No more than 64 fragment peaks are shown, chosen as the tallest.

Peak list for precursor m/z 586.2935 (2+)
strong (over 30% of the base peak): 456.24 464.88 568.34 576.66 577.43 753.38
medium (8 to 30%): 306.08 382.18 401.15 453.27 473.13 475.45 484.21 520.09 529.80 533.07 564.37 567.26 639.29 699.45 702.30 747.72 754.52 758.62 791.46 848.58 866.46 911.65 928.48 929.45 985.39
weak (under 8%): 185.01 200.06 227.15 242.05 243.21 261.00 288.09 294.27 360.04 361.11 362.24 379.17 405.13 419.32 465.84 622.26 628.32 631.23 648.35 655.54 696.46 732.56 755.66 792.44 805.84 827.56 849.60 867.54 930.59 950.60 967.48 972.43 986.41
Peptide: GFTLNDAANSR(+6) 0.99
Modified residues: a heavy SILAC label on R11; Calculated mass: 1170.5725 Da; Precursor mass error: -0.0 ppm; Backbone bonds with an ion: 7 of 10; Measured neutral mass: 1170.572 Da; Order not shown by the fragments: G1-F2, N9-R11
Interpreted peaks:
| m/z | ion |
|---|---|
| 288.09 | b3-H2O |
| 306.08 | b3 |
| 382.18 | y3 |
| 401.15 | b4-H2O |
| 419.32 | b4 |
| 453.27 | y4 |
| 484.21 | y9²⁺ |
| 577.43 | prec-H2O²⁺ |
| 622.26 | y6-NH3 |
| 631.23 | b6-NH3 |
| 639.29 | y6 |
| 648.35 | b6 |
| 702.30 | b7-NH3 |
| 753.38 | y7 |
| 754.52 | y7 iso1 |
| 866.46 | y8 |
| 867.54 | y8 iso1 |
| 967.48 | y9 |

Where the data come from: The specimen is from Homo sapiens. Affinity purification coupled to triple SILAC quantification was used to map the interactomes of the box H/ACA RNP core proteins NHP2 and GAR1 in human cells, to identify assembly intermediates and associated factors. GFP-tagged baits were induced for 3 h in stable cell lines, and GFP-Trap immunoprecipitates from differently labelled control and bait cells were pooled and analysed together. The sample: strain: HEK293 Flp-In T-REx; material: GFP-Trap immunoprecipitate from whole-cell extract; treatment: doxycycline induction of GFP-tagged bait; time: 3 h induction; extract: SDS-PAGE gel slices, in-gel trypsin digest; mixed silac conditions: parental control cells (light), GFP-NHP2 (medium), GFP-GAR1 (heavy). Digestion was done with trypsin. MS instrument: LTQ Orbitrap Elite. Fragment masses are of low resolution, good to about 0.5 m/z.